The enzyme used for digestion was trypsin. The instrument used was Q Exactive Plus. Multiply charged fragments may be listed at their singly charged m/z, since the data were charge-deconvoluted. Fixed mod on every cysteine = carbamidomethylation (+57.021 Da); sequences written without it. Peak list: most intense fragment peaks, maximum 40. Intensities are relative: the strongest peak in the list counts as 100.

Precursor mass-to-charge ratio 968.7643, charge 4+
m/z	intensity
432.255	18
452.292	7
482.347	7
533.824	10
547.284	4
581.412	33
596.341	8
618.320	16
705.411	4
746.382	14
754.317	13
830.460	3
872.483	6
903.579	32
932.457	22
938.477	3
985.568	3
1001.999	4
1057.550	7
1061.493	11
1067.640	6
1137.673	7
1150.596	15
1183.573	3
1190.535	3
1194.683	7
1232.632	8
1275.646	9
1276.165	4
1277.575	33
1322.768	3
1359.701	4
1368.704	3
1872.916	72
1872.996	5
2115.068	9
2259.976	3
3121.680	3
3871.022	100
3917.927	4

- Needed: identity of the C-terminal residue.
  R = arginine.

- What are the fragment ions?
  432.255: y(4)
547.284: y(5)
618.320: y(6)
746.382: y(7)
932.457: y(8)
1061.493: y(9)
1190.535: y(10)
1277.575: y(11)
1872.916: y(17)
1057.550: y(19)^2
1150.596: y(21)^2
1275.646: y(23)^2
482.347: b(4)
581.412: b(5)
903.579: b(8)
452.292: b(8)^2
533.824: b(9)^2
1137.673: b(10)
1194.683: b(11)
1322.768: b(12)
705.411: b(13)^2
830.460: b(15)^2
596.341: int(PAGELK)

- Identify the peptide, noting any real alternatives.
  {"LIVRVPPQYAGQSYSVIKPAGELKSEEWQADGSLR": 0.99}

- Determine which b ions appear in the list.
  b4, b5, b8, b9, b10, b11, b12, b13 and b15.

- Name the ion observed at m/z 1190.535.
  For m/z 1190.535, the assignment is y(10): the last 10 residues (EEWQADGSLR), charge 1+.

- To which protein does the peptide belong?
  Putative ribosome maturation protein SDO1 (NVIE_000230, A0A060HKU3), residues 165 to 199.

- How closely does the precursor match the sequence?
  With a calculated m/z of 968.7640, the error comes to +0.3 ppm.